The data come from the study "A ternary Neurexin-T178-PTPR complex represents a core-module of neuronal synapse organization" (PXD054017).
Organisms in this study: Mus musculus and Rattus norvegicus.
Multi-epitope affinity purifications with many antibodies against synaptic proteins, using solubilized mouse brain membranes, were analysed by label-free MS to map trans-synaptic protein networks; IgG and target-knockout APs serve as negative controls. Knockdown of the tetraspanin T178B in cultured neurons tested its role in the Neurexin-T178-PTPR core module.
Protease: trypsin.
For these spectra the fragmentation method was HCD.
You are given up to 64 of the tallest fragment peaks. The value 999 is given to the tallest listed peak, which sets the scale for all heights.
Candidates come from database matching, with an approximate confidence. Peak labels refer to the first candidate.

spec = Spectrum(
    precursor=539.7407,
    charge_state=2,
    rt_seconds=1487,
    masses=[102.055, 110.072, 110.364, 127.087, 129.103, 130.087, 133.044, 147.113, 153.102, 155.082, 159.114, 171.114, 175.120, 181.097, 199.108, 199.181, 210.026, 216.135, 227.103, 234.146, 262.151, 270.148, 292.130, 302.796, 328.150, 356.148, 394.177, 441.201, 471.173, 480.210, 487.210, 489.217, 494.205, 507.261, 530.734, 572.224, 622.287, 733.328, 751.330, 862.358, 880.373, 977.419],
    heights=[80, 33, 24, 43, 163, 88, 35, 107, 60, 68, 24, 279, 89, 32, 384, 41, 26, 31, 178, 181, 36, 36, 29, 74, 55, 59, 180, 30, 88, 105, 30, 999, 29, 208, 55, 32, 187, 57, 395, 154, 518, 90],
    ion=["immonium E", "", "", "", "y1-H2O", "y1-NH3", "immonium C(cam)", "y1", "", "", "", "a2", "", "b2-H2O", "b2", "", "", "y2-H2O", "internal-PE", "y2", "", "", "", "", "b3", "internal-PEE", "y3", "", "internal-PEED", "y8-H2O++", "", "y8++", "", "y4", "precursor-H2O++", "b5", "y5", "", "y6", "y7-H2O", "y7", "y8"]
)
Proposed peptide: TPEEDLC[Carbamidomethyl]SK (secure, 99%)
Elemental formula: C43H71N11O19S
Precursor mass error: +1.9 ppm
Bonds covered: 8 of 8
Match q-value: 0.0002
Neutral mass: 1077.467 Da
Residues the ladder does not order: none